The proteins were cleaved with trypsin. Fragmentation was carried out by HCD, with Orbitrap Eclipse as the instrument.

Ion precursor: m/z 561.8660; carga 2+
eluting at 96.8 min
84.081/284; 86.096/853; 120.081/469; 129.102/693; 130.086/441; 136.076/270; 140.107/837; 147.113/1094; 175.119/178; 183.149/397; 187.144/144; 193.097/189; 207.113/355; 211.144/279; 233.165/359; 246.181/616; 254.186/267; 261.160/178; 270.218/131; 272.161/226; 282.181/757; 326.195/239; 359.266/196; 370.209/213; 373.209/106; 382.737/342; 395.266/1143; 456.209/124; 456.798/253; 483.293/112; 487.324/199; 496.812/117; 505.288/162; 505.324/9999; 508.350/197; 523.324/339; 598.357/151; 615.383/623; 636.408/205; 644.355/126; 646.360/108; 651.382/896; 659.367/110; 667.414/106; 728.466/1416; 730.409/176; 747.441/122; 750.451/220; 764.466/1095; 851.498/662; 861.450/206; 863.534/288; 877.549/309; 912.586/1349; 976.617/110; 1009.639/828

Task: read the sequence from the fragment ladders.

The precursor's neutral mass is 1121.717 Da, given m/z 561.8660 and charge 2+.

y ladder, read from the C-terminal end, beginning with water plus a proton (19.018):
y1 147.113: +128.095 = K
y2 246.181: +99.068 = V
y3 359.266: +113.085 = L/I
y4 487.324: +128.058 = Q
y5 615.383: +128.059 = Q
y6 728.466: +113.083 = L/I
y? 912.586: +184.120 = a gap that fits A + L/I (order open)
y? 1009.639: +97.053 = P
Remainder from the last y ion to MH+: 113.09 = L/I

b series, reading in from the N-terminus, initial value a proton (1.007):
b2 211.144: +210.137 = a gap that fits L/I + P (order open)
b? 395.266: +184.122 = a gap that fits A + L/I (order open)
b? 508.350: +113.084 = L/I
b? 636.408: +128.058 = Q
b? 764.466: +128.058 = Q
b? 877.549: +113.083 = L/I
b? 976.617: +99.068 = V
MH+ minus water minus the last b ion: 128.10 = K

Combined: LP[184.122 Da]LQQLVK. These steps give only the mass of each gap. L = Leu or Ile.

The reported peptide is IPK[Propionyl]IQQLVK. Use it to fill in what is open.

Gap 184.122 -> K[Propionyl] (184.121)
Its calculated mass is 1121.717 Da, and the precursor gives 1121.717.

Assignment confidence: high, 90%
Marked peaks:
84.08 → K-17 immonium
86.10 → L/I immonium
129.10 → y1-18
130.09 → y1-17
147.11 → y1
183.15 → a2
211.14 → b2
246.18 → y2
254.19 → internal PK[Propionyl]-28
282.18 → internal PK[Propionyl]
359.27 → y3
370.21 → internal IQQ
382.74 → b6(2+)
395.27 → b3
456.80 → y7(2+)
483.29 → internal IQQL
487.32 → y4
496.81 → y8-17(2+)
505.32 → y8(2+)
508.35 → b4
523.32 → internal PK[Propionyl]IQ
598.36 → y5-17
615.38 → y5
636.41 → b5
651.38 → internal PK[Propionyl]IQQ
728.47 → y6
747.44 → b6-17
764.47 → b6
877.55 → b7
912.59 → y7
976.62 → b8
1009.64 → y8